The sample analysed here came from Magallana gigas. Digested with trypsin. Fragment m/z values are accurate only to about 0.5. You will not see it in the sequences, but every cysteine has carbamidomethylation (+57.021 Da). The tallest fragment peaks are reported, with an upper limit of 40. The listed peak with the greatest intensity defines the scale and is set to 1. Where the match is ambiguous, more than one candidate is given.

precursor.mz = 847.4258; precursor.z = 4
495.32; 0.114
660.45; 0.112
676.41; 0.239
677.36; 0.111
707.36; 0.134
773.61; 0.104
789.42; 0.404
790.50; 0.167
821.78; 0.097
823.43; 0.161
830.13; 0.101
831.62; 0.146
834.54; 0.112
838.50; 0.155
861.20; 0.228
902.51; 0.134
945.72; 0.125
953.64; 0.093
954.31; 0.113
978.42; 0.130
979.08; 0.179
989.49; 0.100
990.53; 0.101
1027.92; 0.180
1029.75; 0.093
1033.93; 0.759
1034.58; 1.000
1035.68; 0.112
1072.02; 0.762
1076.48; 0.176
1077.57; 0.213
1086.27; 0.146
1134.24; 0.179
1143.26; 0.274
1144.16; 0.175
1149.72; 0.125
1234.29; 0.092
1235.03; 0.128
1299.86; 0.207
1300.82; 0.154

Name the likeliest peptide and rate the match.
RAFDDAIAELDTLNEESYKDSTLIM[Oxidation]QLLR
Est. probability: 99%
Not ruled out: none

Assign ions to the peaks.
m/z 495.32: b9++
m/z 676.41: y5 or b6
m/z 773.61: b14++
m/z 789.42: y6 or b7
m/z 902.51: y7 or b16++
m/z 953.64: b25+++
m/z 978.42: y16++
m/z 989.49: b9
m/z 1033.93: b27+++
m/z 1134.24: y19-H2O++
m/z 1143.26: y19++
m/z 1234.29: b22-H2O++
m/z 1299.86: y22++ or b23++

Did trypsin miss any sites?
2 (after R1 and K19).

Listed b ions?
b9, b14, b25 and b27.